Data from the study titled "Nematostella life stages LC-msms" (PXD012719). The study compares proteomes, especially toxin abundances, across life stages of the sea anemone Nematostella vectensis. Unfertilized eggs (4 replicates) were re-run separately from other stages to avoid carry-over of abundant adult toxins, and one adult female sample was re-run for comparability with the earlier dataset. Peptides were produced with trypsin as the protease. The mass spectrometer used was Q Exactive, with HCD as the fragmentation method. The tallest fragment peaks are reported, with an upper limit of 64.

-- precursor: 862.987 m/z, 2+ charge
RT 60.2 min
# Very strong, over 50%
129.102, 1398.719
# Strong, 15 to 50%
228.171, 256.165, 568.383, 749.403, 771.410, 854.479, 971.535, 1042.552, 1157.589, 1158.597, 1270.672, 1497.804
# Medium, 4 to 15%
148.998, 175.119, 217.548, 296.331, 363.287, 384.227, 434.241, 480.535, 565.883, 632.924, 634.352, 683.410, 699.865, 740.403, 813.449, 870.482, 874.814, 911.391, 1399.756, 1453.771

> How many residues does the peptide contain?
Its length is 17 residues.

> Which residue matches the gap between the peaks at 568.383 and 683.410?
Spacing 115.027 -> aspartate (D), residue mass 115.027.

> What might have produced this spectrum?
1. VKVGALDATVHTVTASR, 99%

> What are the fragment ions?
y_14: 1398.719
y_7: 771.410
y_15^2+: 749.403
y_11 isotope: 1158.597
y_11: 1157.589
y_10: 1042.552
y_15: 1497.804
b_2: 228.171
y_12: 1270.672
p-17^2+: 854.479
y_9: 971.535
b_6: 568.383
y_15-18^2+: 740.403
b_7: 683.410
y_16^2+: 813.449
y_1: 175.119
y_8: 870.482
y_6: 634.352
y_14^2+: 699.865
y_4: 434.241

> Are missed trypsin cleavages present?
1 missed, following K2.

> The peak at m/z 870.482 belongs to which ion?
Peak m/z 870.482 -> y_8: the last 8 residues (VHTVTASR), charge 1+.